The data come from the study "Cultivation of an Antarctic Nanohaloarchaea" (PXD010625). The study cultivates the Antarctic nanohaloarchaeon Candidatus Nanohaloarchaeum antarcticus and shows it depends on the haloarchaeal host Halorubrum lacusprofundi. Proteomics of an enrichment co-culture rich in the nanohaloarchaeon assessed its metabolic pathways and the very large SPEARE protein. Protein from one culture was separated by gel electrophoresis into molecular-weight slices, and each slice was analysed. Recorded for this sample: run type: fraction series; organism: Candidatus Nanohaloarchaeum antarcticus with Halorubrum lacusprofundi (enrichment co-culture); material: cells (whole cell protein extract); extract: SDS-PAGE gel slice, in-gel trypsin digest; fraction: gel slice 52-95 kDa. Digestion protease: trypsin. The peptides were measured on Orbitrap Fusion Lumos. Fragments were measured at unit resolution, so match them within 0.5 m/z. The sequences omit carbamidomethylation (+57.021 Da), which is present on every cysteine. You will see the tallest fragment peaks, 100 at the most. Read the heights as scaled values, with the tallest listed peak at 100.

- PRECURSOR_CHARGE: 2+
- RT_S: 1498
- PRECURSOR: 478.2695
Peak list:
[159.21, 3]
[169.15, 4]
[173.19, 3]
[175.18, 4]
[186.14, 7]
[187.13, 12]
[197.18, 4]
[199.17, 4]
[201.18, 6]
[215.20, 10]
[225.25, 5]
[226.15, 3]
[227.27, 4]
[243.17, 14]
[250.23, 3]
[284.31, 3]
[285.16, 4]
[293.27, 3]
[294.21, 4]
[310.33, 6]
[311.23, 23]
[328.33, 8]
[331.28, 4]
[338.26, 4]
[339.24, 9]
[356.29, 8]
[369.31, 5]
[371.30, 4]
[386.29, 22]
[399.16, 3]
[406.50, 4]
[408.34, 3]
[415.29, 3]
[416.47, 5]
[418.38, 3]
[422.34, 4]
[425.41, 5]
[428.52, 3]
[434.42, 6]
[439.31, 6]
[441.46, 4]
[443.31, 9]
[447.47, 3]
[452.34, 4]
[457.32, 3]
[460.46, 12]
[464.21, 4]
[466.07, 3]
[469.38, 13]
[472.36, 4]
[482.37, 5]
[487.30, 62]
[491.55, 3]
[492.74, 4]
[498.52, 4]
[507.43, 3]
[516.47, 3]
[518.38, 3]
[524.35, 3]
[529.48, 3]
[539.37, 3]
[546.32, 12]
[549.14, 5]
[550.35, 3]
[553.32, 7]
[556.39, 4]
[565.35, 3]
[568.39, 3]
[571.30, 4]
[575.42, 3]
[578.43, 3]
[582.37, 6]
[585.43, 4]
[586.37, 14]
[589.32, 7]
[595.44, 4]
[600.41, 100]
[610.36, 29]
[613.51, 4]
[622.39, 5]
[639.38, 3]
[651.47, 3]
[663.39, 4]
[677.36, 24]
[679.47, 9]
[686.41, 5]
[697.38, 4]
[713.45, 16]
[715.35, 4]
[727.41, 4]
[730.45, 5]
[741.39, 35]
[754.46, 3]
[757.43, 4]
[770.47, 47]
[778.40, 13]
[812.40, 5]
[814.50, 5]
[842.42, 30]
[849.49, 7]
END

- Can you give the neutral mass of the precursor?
  Mass (neutral) 954.524 Da, computed as (m/z − 1.00728) × 2.

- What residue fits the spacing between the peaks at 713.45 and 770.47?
  A difference of 57.02 is observed; it matches glycine (G), residue mass 57.02.

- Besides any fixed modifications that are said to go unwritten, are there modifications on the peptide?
  No reportable modification.

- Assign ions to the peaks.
  y1 +R 175.18, y3 +PN 386.29, y4 +T 487.30, y5 +I 600.41, y6 +L 713.45, y7 +G 770.47, b2 +AN 186.14, b3 +G 243.17, b4 +L 356.29, y5-H2O 582.37, b2-NH3 169.15, b3-H2O 225.25, b4-H2O 338.26, b4-NH3 339.24, b5-NH3 452.34, b6-NH3 553.32, a3 215.20

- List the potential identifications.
  ANGLITPNR - 99%

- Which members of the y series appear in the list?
  y1, y3, y4, y5, y6 and y7.

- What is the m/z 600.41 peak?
  That's y5 at m/z 600.41, in other words the last 5 residues (ITPNR), charge 1+.

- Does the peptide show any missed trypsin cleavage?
  None.

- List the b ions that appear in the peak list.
  b2, b3 and b4.